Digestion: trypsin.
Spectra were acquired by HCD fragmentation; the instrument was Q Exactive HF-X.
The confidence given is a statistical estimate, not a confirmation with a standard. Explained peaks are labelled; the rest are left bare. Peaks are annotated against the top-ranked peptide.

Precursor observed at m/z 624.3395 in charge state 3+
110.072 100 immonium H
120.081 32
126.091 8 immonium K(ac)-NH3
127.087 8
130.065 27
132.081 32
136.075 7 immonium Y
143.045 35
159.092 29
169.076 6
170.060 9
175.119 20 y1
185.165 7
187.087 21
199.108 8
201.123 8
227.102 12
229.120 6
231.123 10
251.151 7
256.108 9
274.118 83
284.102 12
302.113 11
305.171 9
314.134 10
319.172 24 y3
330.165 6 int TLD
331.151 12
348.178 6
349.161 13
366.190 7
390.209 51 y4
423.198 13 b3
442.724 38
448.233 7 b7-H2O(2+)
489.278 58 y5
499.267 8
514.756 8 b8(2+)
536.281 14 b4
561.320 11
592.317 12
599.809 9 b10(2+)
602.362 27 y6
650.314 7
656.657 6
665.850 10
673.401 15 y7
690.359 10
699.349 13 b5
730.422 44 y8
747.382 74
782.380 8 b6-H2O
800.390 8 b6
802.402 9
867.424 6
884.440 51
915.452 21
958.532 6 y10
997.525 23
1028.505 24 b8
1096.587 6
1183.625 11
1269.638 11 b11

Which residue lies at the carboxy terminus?
Arginine (R).

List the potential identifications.
* DK[+42.0106]HLYTLDLGALVAGSR, near certain, 99%

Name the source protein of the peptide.
Clp-family ATP-binding protease (SCO3373, Q9S6T8), residues 240 to 256.

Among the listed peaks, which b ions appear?
b3, b4, b5, b6, b8, b10 and b11.